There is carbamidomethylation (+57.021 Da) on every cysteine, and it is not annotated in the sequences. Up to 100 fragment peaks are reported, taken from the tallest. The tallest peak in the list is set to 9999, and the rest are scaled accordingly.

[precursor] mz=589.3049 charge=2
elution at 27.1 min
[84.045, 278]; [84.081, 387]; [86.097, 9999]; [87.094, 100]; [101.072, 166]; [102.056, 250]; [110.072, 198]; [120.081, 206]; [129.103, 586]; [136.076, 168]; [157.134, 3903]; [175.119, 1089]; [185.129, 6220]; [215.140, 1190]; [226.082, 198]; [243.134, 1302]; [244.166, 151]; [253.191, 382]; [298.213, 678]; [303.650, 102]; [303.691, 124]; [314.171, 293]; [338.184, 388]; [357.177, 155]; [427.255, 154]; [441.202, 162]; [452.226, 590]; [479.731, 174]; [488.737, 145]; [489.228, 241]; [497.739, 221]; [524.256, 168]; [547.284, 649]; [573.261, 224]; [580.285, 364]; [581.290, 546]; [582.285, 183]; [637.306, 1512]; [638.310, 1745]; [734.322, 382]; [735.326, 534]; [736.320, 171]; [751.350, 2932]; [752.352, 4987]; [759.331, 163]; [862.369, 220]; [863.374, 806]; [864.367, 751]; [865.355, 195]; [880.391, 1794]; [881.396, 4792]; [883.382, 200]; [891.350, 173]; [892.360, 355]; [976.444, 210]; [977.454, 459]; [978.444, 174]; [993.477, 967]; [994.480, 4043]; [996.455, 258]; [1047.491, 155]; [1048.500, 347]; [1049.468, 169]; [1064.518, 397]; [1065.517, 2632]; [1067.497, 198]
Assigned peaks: 175.119 y1; 338.184 y2; 452.226 y3; 580.285 y4; 637.306 y5; 751.350 y6; 880.391 y7; 993.477 y8; 1064.518 y9; 185.129 b2; 298.213 b3; 427.255 b4; 734.322 y6-NH3; 863.374 y7-NH3; 976.444 y8-NH3; 1047.491 y9-NH3; 581.290 b6-NH3; 157.134 a2; 215.140 int LE-CO; 243.134 int LE; 314.171 int ALE; 357.177 int LEN; 84.045 Imm-E-H2O; 86.097 Imm-L/I; 101.072 Imm-Q; 102.056 Imm-E; 136.076 Imm-Y
Best hit: IALENGQNYR - 99%
Modified residues: none | Elemental formula: C50H80N16O17 | Monoisotopic mass: 1176.5887 Da | Error: +5.5 ppm | Bond coverage: 9 of 9 | Observed mass: 1176.595 Da

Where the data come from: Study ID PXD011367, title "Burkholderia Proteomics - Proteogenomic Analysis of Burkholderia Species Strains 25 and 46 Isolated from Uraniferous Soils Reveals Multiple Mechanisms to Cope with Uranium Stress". The sample was taken from Burkholderia sp. H5.7(2011). Experimental condition: strain: SRS-46; genome: SAMN08567954; material: cells; treatment: untreated (no uranium); dose: 0 µM uranium; time: 1 day; medium: 4 M medium with 0.04% yeast extract. The peptides come from proteins digested with trypsin. The instrument used was Q Exactive.